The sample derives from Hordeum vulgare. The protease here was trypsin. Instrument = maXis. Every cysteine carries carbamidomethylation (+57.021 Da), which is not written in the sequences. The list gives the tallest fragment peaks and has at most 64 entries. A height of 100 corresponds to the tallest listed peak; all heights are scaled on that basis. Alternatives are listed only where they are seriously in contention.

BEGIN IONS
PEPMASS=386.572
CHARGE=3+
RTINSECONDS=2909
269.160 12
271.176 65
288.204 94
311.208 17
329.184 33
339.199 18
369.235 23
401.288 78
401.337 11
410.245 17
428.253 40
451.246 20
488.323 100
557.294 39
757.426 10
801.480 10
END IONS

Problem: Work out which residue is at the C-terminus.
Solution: R = arginine.

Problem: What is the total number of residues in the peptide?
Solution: Its length is 10 residues.

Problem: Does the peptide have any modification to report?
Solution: Modifications to report: none.

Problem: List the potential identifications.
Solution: DLKAELSLLR - very strong

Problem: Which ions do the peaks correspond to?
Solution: 488.323 is y4; 288.204 is y2; 401.288 is y3; 271.176 is y2-17; 428.253 is b4; 557.294 is b5; 329.184 is int. KAE; 339.199 is b3-18; 410.245 is b4-18; 801.480 is y7